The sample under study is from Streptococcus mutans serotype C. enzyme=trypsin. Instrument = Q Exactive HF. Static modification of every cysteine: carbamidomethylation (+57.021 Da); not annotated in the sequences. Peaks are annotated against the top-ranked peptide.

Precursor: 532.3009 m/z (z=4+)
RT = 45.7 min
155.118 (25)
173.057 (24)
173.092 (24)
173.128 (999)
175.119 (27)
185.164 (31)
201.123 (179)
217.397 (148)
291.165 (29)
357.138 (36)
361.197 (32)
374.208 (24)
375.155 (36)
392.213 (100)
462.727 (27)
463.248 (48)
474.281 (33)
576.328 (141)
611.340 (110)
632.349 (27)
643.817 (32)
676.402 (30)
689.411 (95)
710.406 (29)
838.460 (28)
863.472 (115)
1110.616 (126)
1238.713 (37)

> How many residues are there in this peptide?
Residue count: 21.

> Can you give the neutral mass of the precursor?
2125.174 Da, where the mass equals 4 times (m/z − 1.00728).

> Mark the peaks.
[(291.165, "y3 +GSK"), (392.213, "y4 +T"), (463.248, "y5 +A"), (576.328, "y6 +L"), (689.411, "y7 +I"), (1110.616, "y11"), (1238.713, "y12 +K"), (676.402, "y13^2+ +I"), (863.472, "y17^2+"), (201.123, "b2 +TV"), (374.208, "y4-H2O"), (611.340, "y12-NH3^2+"), (173.128, "a2"), (173.092, "int. AT")]

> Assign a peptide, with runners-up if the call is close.
TVTVGSETIKGHNIILATGSK
Estimated probability: 0.99

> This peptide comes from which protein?
Dihydrolipoyl dehydrogenase (lpdA, A0AAX1K1Q3), residues 243 to 263.

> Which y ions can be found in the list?
y3, y4, y5, y6, y7, y11, y12, y13 and y17.

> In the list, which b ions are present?
b2.

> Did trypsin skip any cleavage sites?
Cleavage was missed after K10, for a total of 1.